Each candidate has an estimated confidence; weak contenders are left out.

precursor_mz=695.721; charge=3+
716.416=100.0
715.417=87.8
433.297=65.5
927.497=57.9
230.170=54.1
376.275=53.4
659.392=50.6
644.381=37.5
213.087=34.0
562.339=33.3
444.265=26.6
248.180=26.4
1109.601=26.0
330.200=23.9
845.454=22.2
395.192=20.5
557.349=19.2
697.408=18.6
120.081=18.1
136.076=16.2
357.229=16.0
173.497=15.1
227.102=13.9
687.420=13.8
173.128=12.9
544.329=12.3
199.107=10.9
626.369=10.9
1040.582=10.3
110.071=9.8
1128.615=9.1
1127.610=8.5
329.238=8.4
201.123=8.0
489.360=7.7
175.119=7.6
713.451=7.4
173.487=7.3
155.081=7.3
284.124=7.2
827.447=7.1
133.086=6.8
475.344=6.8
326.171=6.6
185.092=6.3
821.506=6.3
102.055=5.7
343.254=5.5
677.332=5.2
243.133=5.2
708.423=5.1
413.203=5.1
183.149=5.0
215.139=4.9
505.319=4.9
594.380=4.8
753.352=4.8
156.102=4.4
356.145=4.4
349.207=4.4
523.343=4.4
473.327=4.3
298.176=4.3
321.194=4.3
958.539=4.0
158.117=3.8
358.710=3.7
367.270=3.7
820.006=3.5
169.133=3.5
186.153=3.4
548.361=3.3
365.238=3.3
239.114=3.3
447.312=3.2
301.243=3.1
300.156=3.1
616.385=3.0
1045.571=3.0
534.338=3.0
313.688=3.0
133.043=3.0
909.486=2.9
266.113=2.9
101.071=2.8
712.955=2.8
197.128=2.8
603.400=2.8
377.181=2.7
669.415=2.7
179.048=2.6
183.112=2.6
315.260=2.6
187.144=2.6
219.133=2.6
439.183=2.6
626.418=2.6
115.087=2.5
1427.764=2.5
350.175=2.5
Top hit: [TMT6plex]-VDISAPDLSLEGPEGK[TMT6plex] - 99%
Mods: a TMT 6/10/11-plex tag on the N-terminus and a TMT 6/10/11-plex tag on K16 | Molecular formula: C86[13C]8H155N19[15N]2O31 | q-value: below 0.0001 | Neutral mass: 2084.141 Da | Order not fixed by the main ion series: P6-D7
Ion assignments: 716.416 [y_5+] | 715.417 [b_5+] | 433.297 [y_2+] | 927.497 [b_7+] | 230.170 [tag ion] | 376.275 [y_1+] | 659.392 [y_4+] | 644.381 [b_4+] | 213.087 [int PD] | 562.339 [y_3+] | 444.265 [b_2+] | 1109.601 [b_9-H2O+] | 330.200 [y_4++] | 845.454 [y_6+] | 557.349 [b_3+] | 697.408 [b_5-H2O+] | 227.102 [int PE] | 687.420 [a_5+] | 173.128 [int IS-CO] | 544.329 [y_3-H2O+] | 199.107 [int PE-CO] | 626.369 [b_4-H2O+] | 1040.582 [b_8+] | 1128.615 [b_9+ isotope] | 1127.610 [b_9+] | 329.238 [b_1+] | 201.123 [int IS] | 155.081 [int GP] | 284.124 [int APD] | 827.447 [y_6-H2O+] | 326.171 [int PDL] | 185.092 [int PD-CO] | 102.055 [Imm-E] | 243.133 [int LE] | 413.203 [int PDLS] | 215.139 [int LE-CO] | 321.194 [y_4-H2O++] | 958.539 [y_7+] | 358.710 [y_5++] | 301.243 [a_1+] | 300.156 [int LEG] | 616.385 [a_4+] | 1045.571 [y_8+] | 909.486 [b_7-H2O+] | 183.112 [int IS-H2O]

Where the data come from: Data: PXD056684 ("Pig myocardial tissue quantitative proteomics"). The sample derives from Sus scrofa domesticus. The peptides come from proteins digested with trypsin. Which instrument and fragmentation? Orbitrap Fusion and HCD.